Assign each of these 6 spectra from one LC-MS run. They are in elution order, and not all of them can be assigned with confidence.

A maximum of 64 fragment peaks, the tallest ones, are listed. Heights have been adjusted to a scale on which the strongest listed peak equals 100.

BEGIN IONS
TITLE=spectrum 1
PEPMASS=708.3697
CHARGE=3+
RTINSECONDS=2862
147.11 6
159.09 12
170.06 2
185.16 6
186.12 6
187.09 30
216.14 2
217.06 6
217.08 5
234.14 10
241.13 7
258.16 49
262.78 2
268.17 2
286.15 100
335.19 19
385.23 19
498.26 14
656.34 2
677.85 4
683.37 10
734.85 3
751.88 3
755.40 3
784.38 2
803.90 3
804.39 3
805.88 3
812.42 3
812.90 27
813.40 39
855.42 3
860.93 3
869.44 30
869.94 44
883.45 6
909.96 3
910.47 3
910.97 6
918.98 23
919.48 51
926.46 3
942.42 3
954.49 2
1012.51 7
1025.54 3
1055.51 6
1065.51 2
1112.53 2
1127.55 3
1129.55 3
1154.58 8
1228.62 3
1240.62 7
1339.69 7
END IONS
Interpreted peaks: 147.11 = y1 +K, 234.14 = y2 +S, 335.19 = y3 +T, 498.26 = y4 +Y, 683.37 = y6 +GK, 812.42 = y7 +E, 883.45 = y8 +A, 954.49 = y9 +A, 734.85 = y13^2, 784.38 = y14^2 +V, 812.90 = y15^2 +G, 869.44 = y16^2 +I, 918.98 = y17^2 +V, 286.15 = b2 +VW, 385.23 = b3 +V, 216.14 = y2-H2O, 159.09 = y3-H2O^2, 1065.51 = y10-NH3, 803.90 = y15-H2O^2, 804.39 = y15-NH3^2, 860.93 = y16-NH3^2, 909.96 = y17-H2O^2, 910.47 = y17-NH3^2, 258.16 = a2, 186.12 = int(GK), 813.40 = y15^2 iso1, 869.94 = y16^2 iso1, 910.97 = y17-NH3^2 iso1, 919.48 = y17^2 iso1
Candidates, best first:
* VWVIGVDRDQAAEGKYTSK with an M+1 precursor - 0.95
Monoisotopic mass: 2121.0855 Da; Share of listed intensity explained: 79%; Cleavages seen: 13 of 18; From protein: BMP family protein (lpp, Q4U3W7); Neutral mass: 2122.087 Da (M+1 peak)

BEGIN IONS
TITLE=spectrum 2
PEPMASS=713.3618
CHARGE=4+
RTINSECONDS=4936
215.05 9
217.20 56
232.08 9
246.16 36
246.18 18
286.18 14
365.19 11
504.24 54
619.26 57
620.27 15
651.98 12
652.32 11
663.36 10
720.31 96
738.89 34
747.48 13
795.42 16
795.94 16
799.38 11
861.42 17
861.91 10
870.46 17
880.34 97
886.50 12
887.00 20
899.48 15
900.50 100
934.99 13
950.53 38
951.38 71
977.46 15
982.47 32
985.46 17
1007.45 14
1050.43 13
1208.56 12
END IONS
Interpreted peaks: 246.16 = y2 +AR, 504.24 = y4 +EE, 619.26 = y5 +D, 720.31 = y6 +T, 880.34 = y7 +C[Carbamidomethyl], 951.38 = y8 +A, 870.46 = y15^2, 663.36 = b6, 982.47 = b9 +GFD, 738.89 = b14^2, 795.42 = b15^2 +L, 900.50 = b17^2 +PL, 652.32 = b13-NH3^2, 365.19 = int(LNH)
Candidates, best first:
* AVLNHQGFDAGPLRLPLVAC[Carbamidomethyl]TDEEAR with an M+1 precursor - 0.40
Neutral mass: 2849.418 Da (M+1 peak)

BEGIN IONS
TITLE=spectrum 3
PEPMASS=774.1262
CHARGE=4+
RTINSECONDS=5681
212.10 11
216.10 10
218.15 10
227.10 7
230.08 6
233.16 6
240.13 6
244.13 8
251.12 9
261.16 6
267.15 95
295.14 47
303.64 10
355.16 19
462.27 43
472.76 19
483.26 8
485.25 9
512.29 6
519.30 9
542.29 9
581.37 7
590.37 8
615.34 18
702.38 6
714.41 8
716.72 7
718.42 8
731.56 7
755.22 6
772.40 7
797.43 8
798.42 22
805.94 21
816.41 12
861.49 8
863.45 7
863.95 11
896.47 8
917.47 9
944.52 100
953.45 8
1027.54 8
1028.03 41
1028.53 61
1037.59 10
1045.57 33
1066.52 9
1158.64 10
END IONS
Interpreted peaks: 218.15 = y2 +AK, 462.27 = y4 +PF, 590.37 = y5 +K, 944.52 = y8 +PEQ, 472.76 = y8^2, 1045.57 = y9 +T, 295.14 = b2 +FF, 953.45 = b8, 1028.53 = y9-NH3, 267.15 = a2, 227.10 = int(PE), 244.13 = int(DK), 355.16 = int(PEQ), 483.26 = int(PEQK)
Candidates, best first:
* FFMVDKQGLLFDDM[Oxidation]DDLTPEQKPFAK with an M+2 precursor - 0.85
Monoisotopic mass: 3090.4718 Da; Share of listed intensity explained: 57%; Cleavages seen: 7 of 25; From protein: Malolactic enzyme (IGS65_008360, A0AAX1K1Q5); Neutral mass: 3092.476 Da (M+2 peak)

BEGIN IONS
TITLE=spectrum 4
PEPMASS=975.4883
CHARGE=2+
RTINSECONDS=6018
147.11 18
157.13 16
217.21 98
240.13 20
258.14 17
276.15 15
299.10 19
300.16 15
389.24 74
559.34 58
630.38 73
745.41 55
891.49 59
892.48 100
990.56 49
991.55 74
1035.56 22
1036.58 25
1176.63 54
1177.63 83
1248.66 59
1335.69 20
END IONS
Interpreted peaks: 147.11 = y1 +K, 276.15 = y2 +E, 389.24 = y3 +L, 559.34 = y5 +GI, 630.38 = y6 +A, 745.41 = y7 +N[Deamidated], 892.48 = y8 +F, 991.55 = y9 +V, 1177.63 = y10 +W, 1248.66 = y11 +A, 1335.69 = y12 +S, 300.16 = b3 +IAD, 258.14 = y2-H2O, 157.13 = a2
Candidates, best first:
* IADSNNSAWVFN[Deamidated]AGILEK - 0.99
Monoisotopic mass: 1948.9531 Da; Share of listed intensity explained: 66%; Cleavages seen: 12 of 17; From protein: Mid-cell-anchored protein Z (mapZ, Q8DVK9); Neutral mass: 1948.962 Da

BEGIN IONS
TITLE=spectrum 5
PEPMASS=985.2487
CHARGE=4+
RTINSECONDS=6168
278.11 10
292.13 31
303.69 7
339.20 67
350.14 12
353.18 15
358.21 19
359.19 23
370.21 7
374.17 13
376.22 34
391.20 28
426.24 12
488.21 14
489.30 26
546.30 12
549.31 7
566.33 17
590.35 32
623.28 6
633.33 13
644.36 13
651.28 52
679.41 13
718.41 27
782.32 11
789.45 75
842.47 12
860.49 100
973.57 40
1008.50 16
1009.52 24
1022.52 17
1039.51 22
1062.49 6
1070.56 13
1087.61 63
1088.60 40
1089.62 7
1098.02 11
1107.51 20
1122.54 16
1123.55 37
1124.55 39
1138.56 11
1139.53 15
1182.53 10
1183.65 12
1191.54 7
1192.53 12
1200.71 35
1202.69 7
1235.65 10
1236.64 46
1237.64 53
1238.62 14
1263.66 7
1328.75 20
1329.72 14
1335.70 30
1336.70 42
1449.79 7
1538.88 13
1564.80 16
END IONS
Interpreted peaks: 376.22 = y3 +QTK, 489.30 = y4 +I, 590.35 = y5 +T, 718.41 = y6 +Q, 789.45 = y7 +A, 860.49 = y8 +A, 973.57 = y9 +L, 1087.61 = y10 +N, 1200.71 = y11 +L, 1328.75 = y12 +Q, 1538.88 = y14 +PL, 292.13 = b2 +QY, 391.20 = b3 +V, 358.21 = y3-H2O, 359.19 = y3-NH3, 842.47 = y8-H2O, 374.17 = b3-NH3, 488.21 = b4-NH3, 651.28 = b5-NH3, 782.32 = b6-NH3, 1062.49 = b18-NH3^2, 1098.02 = b19-NH3^2, 1191.54 = b21-H2O^2, 278.11 = int(NY), 339.20 = int(PLQ), 370.21 = int(AQLG), 426.24 = int(SPLQ), 566.33 = int(PLQLN), 679.41 = int(PLQLNL)
Candidates, best first:
* QYVNYMN[Deamidated]AQLGIHQTYNTATSPLQLNLAAQTIQTK - 0.20
* QYVNYMNAQLGIHQTYN[Deamidated]TATSPLQLNLAAQTIQTK - 0.15
* QYVNYMNAQ[Deamidated]LGIHQTYNTATSPLQLNLAAQTIQTK - 0.15
* QYVN[Deamidated]YMNAQLGIHQTYNTATSPLQLNLAAQTIQTK - 0.10
Neutral mass: 3936.966 Da

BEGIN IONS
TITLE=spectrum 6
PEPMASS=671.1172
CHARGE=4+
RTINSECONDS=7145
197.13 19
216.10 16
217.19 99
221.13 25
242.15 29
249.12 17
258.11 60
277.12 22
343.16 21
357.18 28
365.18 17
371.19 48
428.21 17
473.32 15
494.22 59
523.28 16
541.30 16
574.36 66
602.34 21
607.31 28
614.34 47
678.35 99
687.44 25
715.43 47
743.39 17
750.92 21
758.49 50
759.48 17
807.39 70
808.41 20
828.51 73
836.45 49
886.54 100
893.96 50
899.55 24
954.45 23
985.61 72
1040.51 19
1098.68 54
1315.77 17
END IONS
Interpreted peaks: 473.32 = y4, 574.36 = y5 +T, 687.44 = y6 +I, 758.49 = y7 +A, 886.54 = y8 +Q, 985.61 = y9 +V, 1098.68 = y10 +L, 750.92 = y14^2, 836.45 = y16^2 +GN, 893.96 = y17^2 +D, 258.11 = b3 +AGE, 371.19 = b4 +I, 541.30 = b6 +IG, 523.28 = b6-H2O, 242.15 = int(GIA), 343.16 = int(GIDG), 357.18 = int(AGID)
Candidates, best first:
* AGEIIGIAGIDGNGQ[Deamidated]SELVQAITGLRK - 0.45
* AGEIIGIAGIDGN[Deamidated]GQSELVQAITGLRK - 0.45
From protein: ABC transporter ATP-binding protein (IGS65_002670, A0AAX1K4I4); Neutral mass: 2680.440 Da

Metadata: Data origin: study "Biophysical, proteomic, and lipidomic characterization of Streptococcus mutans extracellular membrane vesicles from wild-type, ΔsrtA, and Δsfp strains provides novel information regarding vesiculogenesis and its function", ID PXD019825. Sample species: Streptococcus mutans serotype C. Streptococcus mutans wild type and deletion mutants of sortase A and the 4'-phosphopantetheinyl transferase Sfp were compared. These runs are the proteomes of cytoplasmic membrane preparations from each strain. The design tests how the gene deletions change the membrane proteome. Experimental condition: material: cytoplasmic membrane; medium: Terleckyj defined medium; genotype: sfp deletion. Digestion: trypsin. MS/MS acquired on Q Exactive HF.